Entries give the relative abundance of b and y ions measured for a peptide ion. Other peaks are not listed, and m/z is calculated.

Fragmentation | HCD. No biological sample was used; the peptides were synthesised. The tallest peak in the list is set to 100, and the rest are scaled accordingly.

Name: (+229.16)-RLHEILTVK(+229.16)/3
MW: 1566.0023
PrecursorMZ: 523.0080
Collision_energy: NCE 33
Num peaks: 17
318.711 18 b3^2+
376.276 89 y1
383.232 94 b4^2+
386.271 6 b1
439.774 79 b5^2+
475.344 51 y2
496.316 75 b6^2+
534.834 5 y7^2+
546.840 30 b7^2+
576.392 100 y3
591.376 4 y8^2+
596.374 12 b8^2+
689.476 59 y4
765.457 10 b4
802.560 20 y5
878.541 9 b5
931.603 6 y6

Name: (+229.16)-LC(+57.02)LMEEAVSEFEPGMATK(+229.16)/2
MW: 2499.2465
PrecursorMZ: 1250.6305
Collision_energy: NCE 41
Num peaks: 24
343.254 40 b1
376.276 36 y1
477.323 36 y2
503.285 80 b2
548.361 25 y3
616.369 60 b3
679.401 11 y4
736.422 11 y5
747.409 50 b4
833.475 100 y6
876.452 64 b5
962.518 9 y7
1005.495 87 b6
1076.532 63 b7
1109.586 7 y8
1175.600 24 b8
1238.629 3 y9
1262.632 10 b9
1325.661 6 y10
1391.675 8 b10
1424.729 3 y11
1495.766 2 y12
1538.743 3 b11
1667.786 3 b12

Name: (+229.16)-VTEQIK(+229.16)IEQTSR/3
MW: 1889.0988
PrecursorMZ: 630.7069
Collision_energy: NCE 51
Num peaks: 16
175.119 96 y1
246.132 2 y4^2+
262.151 27 y2
329.239 82 b1
363.199 12 y3
430.286 44 b2
491.257 36 y4
559.329 81 b3
579.368 29 b6^2+
620.300 18 y5
635.910 2 b7^2+
687.387 100 b4
700.432 6 b8^2+
733.384 17 y6
800.472 27 b5
1090.642 4 y7

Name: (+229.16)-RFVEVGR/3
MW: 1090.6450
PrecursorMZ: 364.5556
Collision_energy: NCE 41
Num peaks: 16
175.119 100 y1
193.639 56 b1^2+
232.140 55 y2
267.173 14 b2^2+
316.708 9 b3^2+
331.209 86 y3
381.229 39 b4^2+
386.271 9 b1
430.763 2 b5^2+
459.274 5 b6^2+
460.251 64 y4
533.340 3 b2
559.320 27 y5
632.408 3 b3
706.388 28 y6
761.451 6 b4

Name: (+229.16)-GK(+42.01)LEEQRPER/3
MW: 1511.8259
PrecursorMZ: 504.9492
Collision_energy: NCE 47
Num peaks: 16
175.119 100 y1
201.111 7 y3^2+
229.152 3 b2^2+
279.161 3 y4^2+
287.192 19 b1
304.162 7 y2
343.191 20 y5^2+
401.214 62 y3
407.712 5 y6^2+
457.297 93 b2
472.233 2 y7^2+
557.315 3 y4
570.381 24 b3
669.864 3 b9^2+
699.424 12 b4
828.466 3 b5

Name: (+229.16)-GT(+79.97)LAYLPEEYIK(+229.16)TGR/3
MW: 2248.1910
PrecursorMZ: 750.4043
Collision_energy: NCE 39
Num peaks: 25
175.119 31 y1
232.140 8 y2
287.192 18 b1
333.188 9 y3
345.727 5 y4^2+
402.269 5 y5^2+
468.206 14 b2
483.800 35 y6^2+
548.322 36 y7^2+
581.290 6 b3
652.327 25 b4
661.369 100 y9^2+
690.446 13 y4
717.911 29 y10^2+
799.443 10 y11^2+
803.530 7 y5
815.390 22 b5
834.962 12 y12^2+
891.504 20 y13^2+
928.474 12 b6
966.593 9 y6
1095.636 7 y7
1224.679 6 y8
1321.731 37 y9
1434.815 3 y10

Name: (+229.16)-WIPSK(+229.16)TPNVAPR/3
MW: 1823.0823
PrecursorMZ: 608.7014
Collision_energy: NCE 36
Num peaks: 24
175.119 16 y1
272.172 13 y2
327.190 1 y6^2+
343.209 5 y3
416.250 51 b1
442.277 2 y4
529.334 39 b2
535.842 12 b5^2+
556.343 4 y8^2+
586.366 24 b6^2+
599.859 3 y9^2+
626.386 6 b3
648.385 100 y10^2+
653.373 20 y6
691.913 34 b8^2+
704.927 32 y11^2+
713.418 2 b4
741.448 19 b9^2+
754.421 7 y7
776.966 19 b10^2+
825.493 9 b11^2+
1198.711 3 y9
1295.763 17 y10
1408.847 1 y11

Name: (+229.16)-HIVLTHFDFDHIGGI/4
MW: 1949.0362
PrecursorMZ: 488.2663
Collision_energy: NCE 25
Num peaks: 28
132.102 17 y1
184.118 5 b1^2+
189.123 12 y2
240.660 8 b2^2+
246.145 14 y3
290.194 15 b3^2+
310.862 23 b6^3+
359.229 14 y4
359.885 9 b7^3+
367.229 76 b1
398.227 33 b8^3+
465.790 18 b6^2+
480.313 37 b2
510.743 10 y9^2+
531.279 100 b11^3+
568.974 9 b12^3+
579.272 11 y10^2+
587.981 12 b13^3+
606.988 39 b14^3+
629.796 16 y11^2+
686.338 65 y12^2+
727.885 68 b10^2+
735.872 41 y13^2+
758.383 19 y7
793.513 9 b5
796.415 19 b11^2+
873.410 17 y8
1020.479 7 y9

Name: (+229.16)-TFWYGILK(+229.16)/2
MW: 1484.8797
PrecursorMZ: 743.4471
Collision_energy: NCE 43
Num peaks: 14
331.218 100 b1
376.276 85 y1
478.286 83 b2
489.360 54 y2
602.444 11 y3
659.465 37 y4
664.366 38 b3
822.529 22 y5
827.429 17 b4
884.450 36 b5
997.534 11 b6
1008.608 8 y6
1110.619 4 b7
1155.676 5 y7

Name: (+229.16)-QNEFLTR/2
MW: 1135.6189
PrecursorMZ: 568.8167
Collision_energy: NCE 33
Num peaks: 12
175.119 100 y1
276.167 9 y2
358.229 26 b1
389.251 4 y3
472.272 12 b2
536.319 29 y4
601.314 49 b3
665.362 4 y5
748.383 28 b4
779.405 10 y6
861.467 21 b5
962.514 14 b6

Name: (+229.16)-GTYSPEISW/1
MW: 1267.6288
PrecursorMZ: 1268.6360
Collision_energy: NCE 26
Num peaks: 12
205.097 1 y1
287.192 3 b1
388.239 11 b2
405.213 2 y3
551.303 27 b3
631.309 11 y5
638.335 85 b4
718.341 4 y6
864.430 68 b6
977.514 100 b7
982.452 2 y8
1064.546 64 b8

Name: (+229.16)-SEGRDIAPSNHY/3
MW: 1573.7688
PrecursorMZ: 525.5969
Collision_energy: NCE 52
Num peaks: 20
182.081 4 y1
309.138 3 y5^2+
317.202 18 b1
319.140 14 y2
330.187 14 b4^2+
387.701 100 b5^2+
444.243 18 b6^2+
446.245 29 b2
479.761 16 b7^2+
503.266 19 b3
528.288 5 b8^2+
571.804 4 b9^2+
617.268 10 y5
628.825 4 b10^2+
659.367 4 b4
774.394 18 b5
801.389 3 y7
887.478 4 b6
958.516 6 b7
1072.517 3 y9

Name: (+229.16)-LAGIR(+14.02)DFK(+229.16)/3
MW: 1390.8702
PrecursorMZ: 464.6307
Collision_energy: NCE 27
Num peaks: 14
262.176 7 y2^2+
343.254 23 b1
376.276 52 y1
377.760 38 b5^2+
414.291 12 b2
435.274 100 b6^2+
461.290 8 y5^2+
471.313 54 b3
489.800 12 y6^2+
508.808 9 b7^2+
523.344 87 y2
525.319 50 y7^2+
584.397 52 b4
638.371 67 y3